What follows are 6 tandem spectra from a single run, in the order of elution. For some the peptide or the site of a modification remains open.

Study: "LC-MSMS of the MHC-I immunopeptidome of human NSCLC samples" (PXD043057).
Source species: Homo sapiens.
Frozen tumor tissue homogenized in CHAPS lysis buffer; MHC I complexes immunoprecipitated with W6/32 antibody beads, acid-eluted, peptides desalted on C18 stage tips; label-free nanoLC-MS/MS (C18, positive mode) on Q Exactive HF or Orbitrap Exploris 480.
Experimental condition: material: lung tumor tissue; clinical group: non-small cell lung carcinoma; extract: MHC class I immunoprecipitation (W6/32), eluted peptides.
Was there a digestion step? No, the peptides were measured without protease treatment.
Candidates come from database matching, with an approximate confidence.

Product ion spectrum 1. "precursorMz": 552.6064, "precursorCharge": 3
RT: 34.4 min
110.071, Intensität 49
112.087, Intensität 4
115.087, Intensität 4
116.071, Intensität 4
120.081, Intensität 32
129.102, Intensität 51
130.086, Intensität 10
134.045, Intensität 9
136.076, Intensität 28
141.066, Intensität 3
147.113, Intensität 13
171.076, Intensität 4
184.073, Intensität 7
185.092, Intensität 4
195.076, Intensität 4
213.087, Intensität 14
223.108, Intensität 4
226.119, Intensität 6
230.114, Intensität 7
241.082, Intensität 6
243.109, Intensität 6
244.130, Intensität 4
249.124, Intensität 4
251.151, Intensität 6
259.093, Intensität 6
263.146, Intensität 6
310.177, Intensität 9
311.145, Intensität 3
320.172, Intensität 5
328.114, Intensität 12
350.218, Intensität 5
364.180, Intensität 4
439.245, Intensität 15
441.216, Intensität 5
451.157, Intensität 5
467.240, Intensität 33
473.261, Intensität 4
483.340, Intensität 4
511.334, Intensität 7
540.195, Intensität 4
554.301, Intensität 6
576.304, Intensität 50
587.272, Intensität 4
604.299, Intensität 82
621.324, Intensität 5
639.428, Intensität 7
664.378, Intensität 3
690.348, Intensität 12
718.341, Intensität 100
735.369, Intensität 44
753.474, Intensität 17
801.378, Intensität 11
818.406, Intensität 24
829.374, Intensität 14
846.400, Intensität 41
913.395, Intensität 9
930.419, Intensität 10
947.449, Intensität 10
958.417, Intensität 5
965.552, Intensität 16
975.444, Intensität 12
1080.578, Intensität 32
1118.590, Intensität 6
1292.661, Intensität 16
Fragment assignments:
- immonium R-NH3, 112.09
- y1, 134.05
- a4, 483.34
- b4, 511.33
- b5, 639.43
- b6, 753.47
- b8, 965.55
- b9, 1080.58
- b11, 1292.66
Rank 1: RQILKNPDDPDMVD, good, 90%
Modifications: none; Elemental formula: C69H114N20O25S

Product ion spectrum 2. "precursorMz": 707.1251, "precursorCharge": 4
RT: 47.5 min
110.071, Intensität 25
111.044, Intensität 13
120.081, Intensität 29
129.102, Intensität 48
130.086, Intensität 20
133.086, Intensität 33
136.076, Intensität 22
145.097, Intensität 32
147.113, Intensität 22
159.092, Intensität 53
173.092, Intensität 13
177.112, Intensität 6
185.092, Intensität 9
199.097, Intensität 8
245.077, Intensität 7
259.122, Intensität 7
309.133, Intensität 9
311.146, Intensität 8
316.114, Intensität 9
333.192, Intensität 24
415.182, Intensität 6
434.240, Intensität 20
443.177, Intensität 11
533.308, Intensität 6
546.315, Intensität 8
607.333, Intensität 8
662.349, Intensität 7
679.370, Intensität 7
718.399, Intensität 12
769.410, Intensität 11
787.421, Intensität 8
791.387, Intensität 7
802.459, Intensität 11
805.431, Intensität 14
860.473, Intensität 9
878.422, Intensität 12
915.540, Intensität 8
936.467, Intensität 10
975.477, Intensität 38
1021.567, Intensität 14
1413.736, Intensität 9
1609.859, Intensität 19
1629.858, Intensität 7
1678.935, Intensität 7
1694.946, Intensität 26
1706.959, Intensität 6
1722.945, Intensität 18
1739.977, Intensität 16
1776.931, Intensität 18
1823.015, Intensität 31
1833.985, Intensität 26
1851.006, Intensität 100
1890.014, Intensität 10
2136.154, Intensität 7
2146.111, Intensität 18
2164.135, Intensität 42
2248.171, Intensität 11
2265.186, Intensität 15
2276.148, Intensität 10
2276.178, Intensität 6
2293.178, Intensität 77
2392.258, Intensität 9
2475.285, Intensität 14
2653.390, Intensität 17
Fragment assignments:
- immonium F, 120.08
- y1-H2O, 129.10
- y1-NH3, 130.09
- a2, 145.10
- y1, 147.11
- immonium W, 159.09
- b2, 173.09
- int(PS), 185.09
- y2, 333.19
- y3, 434.24
- int(PSEE), 443.18
- y4, 533.31
- int(FRNK), 546.32
- y5, 662.35
- b6, 718.40
- b7-H2O, 787.42
- y6, 791.39
- b7, 805.43
- y7, 878.42
- b8, 936.47
- y8, 975.48
- b13, 1609.86
- y13, 1629.86
- a14, 1694.95
- b14, 1722.95
- y14, 1776.93
- a15, 1823.02
- b15-NH3, 1833.99
- b15, 1851.01
- y15, 1890.01
- b18-H2O, 2146.11
- b18, 2164.14
- a19, 2265.19
- b19-NH3, 2276.15
- b19, 2293.18
- b20, 2392.26
- b21-H2O, 2475.29
- y21, 2653.39
Rank 1: TAFRNKSMLFKRELQPSEEVTWK, firm, 99%
Modifications: none; Elemental formula: C127H201N35O36S

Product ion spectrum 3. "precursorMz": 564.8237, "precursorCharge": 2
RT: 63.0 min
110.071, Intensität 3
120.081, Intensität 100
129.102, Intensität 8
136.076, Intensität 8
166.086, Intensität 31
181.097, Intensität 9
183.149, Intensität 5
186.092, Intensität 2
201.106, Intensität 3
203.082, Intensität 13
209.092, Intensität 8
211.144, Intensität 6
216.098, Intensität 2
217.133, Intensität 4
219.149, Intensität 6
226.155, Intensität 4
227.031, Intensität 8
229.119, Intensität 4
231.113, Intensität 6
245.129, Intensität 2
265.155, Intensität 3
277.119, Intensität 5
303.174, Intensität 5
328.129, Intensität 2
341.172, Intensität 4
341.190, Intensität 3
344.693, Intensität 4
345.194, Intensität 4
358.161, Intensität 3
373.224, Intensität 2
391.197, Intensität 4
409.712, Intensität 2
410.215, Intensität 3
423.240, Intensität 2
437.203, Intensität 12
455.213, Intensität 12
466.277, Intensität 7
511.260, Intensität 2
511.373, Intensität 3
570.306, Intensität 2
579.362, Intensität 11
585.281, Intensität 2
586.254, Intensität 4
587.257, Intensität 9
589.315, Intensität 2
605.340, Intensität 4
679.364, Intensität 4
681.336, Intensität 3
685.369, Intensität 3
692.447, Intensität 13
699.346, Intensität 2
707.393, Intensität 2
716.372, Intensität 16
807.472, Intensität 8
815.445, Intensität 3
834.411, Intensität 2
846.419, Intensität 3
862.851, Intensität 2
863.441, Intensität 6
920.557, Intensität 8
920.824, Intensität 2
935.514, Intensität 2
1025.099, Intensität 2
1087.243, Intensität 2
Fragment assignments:
- immonium Y, 136.08
- a2, 181.10
- b2, 209.09
- b4, 437.20
- y3, 466.28
- y4, 579.36
- y5, 692.45
- y6, 807.47
- y7, 920.56
Rank 1: [-17.0265]-QPLDLIRKY, fair, 75%; or [-17.0265]-QPIDLIRKY, speculative, 25%
Leucine and isoleucine cannot be told apart here.

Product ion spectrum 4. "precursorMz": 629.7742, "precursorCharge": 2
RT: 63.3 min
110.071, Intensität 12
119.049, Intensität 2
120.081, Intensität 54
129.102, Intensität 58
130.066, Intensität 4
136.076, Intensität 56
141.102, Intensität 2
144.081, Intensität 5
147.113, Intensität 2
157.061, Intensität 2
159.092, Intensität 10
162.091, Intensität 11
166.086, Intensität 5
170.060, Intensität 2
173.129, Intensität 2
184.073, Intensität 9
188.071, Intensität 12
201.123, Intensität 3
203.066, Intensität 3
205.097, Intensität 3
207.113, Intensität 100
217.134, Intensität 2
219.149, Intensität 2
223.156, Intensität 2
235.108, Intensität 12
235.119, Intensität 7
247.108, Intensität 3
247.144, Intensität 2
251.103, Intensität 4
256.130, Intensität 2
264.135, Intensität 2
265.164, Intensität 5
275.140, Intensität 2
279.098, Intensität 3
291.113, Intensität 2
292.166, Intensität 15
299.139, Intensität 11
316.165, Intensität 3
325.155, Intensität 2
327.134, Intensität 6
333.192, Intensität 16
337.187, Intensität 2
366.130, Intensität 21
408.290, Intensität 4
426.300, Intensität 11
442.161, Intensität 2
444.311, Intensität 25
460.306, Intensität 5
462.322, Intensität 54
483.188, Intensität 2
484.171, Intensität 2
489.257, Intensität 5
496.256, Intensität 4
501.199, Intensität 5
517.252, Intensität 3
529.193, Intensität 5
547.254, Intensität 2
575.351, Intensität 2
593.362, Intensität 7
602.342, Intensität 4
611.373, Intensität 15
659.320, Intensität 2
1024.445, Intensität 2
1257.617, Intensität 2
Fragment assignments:
- immonium F, 120.08
- immonium Y, 136.08
- immonium W, 159.09
- int(SD), 203.07
- y1, 205.10
- a2, 207.11
- b2, 235.11
- int(DY-CO), 251.10
- int(DY), 279.10
- int(YK), 292.17
- int(YY-CO), 299.14
- y2-NH3, 316.17
- int(YY), 327.13
- y2, 333.19
- int(SDY), 366.13
- int(DYY), 442.16
- y3, 496.26
- int(SDYY), 529.19
- y4, 659.32
- y7, 1024.45
Rank 1: SFSDYYYKW, firm, 99%
Modifications: none; Elemental formula: C63H75N11O17

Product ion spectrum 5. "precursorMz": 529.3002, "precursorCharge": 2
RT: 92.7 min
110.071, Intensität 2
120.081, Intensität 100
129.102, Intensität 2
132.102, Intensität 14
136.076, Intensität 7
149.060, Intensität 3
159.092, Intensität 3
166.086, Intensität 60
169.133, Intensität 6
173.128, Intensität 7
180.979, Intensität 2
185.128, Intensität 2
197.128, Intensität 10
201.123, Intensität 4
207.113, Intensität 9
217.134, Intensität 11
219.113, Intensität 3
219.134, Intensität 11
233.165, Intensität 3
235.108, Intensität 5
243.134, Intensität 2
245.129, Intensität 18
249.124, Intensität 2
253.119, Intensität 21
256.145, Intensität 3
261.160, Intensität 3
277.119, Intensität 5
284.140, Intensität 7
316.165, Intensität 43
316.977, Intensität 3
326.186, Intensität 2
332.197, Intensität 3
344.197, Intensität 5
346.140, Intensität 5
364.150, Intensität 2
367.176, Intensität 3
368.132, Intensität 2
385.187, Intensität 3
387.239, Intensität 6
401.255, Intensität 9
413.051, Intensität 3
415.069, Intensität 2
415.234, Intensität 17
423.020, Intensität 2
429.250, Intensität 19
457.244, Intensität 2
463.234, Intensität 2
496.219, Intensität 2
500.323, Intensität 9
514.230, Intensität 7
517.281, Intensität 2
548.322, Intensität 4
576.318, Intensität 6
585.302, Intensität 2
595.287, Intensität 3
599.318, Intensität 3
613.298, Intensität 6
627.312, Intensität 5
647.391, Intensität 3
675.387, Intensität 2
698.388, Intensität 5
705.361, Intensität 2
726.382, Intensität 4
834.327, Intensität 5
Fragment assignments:
- y1, 132.10
- immonium W, 159.09
- a2, 169.13
- b2, 197.13
- y2-H2O, 201.12
- y2, 219.13
- a5, 585.30
- b5-H2O, 595.29
- b5, 613.30
- y6, 675.39
- a6, 698.39
- b6, 726.38
Rank 1: VPWTELLSL, good, 90%
Modifications: none; Elemental formula: C51H80N10O14

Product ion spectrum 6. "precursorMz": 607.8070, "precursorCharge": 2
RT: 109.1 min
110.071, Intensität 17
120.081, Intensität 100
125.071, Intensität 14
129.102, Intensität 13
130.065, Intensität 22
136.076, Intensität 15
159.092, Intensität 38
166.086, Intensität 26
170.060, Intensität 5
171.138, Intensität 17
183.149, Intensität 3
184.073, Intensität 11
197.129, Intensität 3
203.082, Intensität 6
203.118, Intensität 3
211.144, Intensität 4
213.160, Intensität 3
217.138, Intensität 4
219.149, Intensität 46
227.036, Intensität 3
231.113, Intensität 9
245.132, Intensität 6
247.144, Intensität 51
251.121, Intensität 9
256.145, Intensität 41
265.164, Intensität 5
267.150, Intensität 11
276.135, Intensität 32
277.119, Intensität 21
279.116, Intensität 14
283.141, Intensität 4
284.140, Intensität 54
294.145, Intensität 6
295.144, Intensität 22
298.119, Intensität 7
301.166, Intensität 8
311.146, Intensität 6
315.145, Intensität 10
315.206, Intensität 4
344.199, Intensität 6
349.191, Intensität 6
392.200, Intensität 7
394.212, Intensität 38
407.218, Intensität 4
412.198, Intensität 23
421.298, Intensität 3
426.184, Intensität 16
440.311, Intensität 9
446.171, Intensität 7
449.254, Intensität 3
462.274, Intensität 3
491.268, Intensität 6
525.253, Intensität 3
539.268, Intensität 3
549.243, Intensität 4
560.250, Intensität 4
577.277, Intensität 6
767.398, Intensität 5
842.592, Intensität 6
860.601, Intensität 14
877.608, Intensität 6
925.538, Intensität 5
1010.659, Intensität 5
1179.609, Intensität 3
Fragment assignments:
- immonium F, 120.08
- immonium W, 159.09
- y1, 166.09
- a2, 219.15
- b2, 247.14
- y2-H2O, 276.14
- y2-NH3, 277.12
- y2, 294.15
- int(FML), 392.20
- b3, 394.21
- int(PWQ), 412.20
- int(FFM), 426.18
- b4, 525.25
- int(FFML), 539.27
- y4-NH3, 560.25
- y4, 577.28
Rank 1: VFFMLPWQF, firm, 99%
Modifications: none; Elemental formula: C64H83N11O11S